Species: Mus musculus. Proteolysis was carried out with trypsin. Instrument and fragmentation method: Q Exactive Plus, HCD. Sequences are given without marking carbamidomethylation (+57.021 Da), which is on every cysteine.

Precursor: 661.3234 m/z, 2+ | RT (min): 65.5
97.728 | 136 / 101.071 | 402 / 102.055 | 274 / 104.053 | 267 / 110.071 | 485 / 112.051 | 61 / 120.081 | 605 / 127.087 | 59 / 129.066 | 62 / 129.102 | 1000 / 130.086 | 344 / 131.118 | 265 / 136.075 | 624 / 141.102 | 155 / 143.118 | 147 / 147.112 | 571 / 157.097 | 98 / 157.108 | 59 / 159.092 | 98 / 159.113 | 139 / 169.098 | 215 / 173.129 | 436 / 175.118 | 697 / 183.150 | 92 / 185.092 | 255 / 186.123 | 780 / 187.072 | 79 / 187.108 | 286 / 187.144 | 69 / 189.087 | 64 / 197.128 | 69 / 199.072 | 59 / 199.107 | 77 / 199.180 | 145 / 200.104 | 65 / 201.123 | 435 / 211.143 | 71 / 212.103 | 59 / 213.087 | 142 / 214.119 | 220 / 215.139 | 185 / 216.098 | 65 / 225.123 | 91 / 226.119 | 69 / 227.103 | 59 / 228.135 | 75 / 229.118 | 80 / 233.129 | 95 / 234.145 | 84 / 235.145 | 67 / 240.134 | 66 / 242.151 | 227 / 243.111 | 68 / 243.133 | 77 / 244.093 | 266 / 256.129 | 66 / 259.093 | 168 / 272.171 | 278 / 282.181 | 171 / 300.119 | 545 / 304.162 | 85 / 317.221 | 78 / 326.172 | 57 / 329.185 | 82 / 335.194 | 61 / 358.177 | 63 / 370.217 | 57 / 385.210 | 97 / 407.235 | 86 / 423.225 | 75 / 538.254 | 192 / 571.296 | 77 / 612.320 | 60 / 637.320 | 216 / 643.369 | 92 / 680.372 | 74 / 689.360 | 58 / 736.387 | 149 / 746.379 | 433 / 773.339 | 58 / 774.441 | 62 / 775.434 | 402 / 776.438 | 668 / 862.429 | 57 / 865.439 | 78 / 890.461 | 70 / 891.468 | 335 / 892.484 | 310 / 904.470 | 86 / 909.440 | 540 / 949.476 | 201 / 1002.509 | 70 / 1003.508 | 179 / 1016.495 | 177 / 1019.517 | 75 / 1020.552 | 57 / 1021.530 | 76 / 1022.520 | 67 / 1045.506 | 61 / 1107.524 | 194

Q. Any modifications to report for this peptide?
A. No, there is none to report.

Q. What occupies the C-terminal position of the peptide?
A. Arginine, written R.

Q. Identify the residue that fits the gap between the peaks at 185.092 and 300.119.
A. The gap equals 115.027 and corresponds to aspartate (D), which has a residue mass of 115.027.

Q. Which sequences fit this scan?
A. SPDIYGGLSGAER [very high]

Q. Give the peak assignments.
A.
y1: 175.118
imm(Y): 136.075
b3: 300.119
y9: 909.440
y8: 746.379
imm(E): 102.055
b2: 185.092
a2: 157.097
y2: 304.162
y10: 1022.520
y1-H2O: 157.108
y7: 689.360

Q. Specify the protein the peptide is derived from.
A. Kelch domain-containing protein 7A (Klhdc7a, A2APT9), residues 464 to 476.

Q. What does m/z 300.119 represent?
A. You are looking at b3 at m/z 300.119, which corresponds to the first 3 residues (SPD), charge 1+.

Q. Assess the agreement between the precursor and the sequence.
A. With a calculated m/z of 661.3228, the error comes to +0.9 ppm.